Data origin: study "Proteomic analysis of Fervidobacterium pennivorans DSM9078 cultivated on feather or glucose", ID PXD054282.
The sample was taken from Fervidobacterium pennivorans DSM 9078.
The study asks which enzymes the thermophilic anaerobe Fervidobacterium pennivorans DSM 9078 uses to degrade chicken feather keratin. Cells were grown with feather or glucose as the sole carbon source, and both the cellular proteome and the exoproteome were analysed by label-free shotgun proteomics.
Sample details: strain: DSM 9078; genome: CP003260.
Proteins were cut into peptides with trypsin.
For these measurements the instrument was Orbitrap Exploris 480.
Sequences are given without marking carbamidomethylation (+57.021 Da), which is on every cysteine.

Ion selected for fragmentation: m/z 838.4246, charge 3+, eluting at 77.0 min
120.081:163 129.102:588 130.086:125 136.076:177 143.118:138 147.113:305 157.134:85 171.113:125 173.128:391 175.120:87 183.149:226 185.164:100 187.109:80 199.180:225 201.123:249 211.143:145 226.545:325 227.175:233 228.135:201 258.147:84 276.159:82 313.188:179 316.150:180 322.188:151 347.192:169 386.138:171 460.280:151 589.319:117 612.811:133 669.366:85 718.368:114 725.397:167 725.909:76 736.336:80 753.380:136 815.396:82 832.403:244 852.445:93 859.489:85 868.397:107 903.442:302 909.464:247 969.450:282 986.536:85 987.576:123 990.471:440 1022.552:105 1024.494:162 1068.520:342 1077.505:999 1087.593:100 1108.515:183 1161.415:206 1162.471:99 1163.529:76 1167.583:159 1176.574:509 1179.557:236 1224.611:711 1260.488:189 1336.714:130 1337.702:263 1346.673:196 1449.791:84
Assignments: {"y1 +K": 147.113, "y2 +E": 276.159, "y3 +A": 347.192, "y4 +L": 460.280, "y5 +E": 589.319, "y6 +E": 718.368, "y7 +N": 832.403, "y8 +A": 903.442, "y9 +S": 990.471, "y10 +S": 1077.505, "y11 +V": 1176.574, "y13 +GI": 1346.673, "b2 +SI": 201.123, "b3 +N(+0.98)": 316.150, "b9": 969.450, "b10 +V": 1068.520, "b11 +V": 1167.583, "b12 +G": 1224.611, "b12++": 612.811, "b13 +I": 1337.702, "y1-H2O": 129.102, "y1-NH3": 130.086, "y2-H2O": 258.147, "a2": 173.128, "int(GI-CO)": 143.118, "int(GI)": 171.113, "int(VS)": 187.109, "int(PSK)": 313.188}
ID: SIN(+0.98)PSKPDEVVGIVSSANEELAEK (99%)
Molecular formula: C107H177N27O42; Calculated mass: 2512.2544 Da; Error: -1.0 ppm; Residues the ladder does not order: S1-I2, P4-E9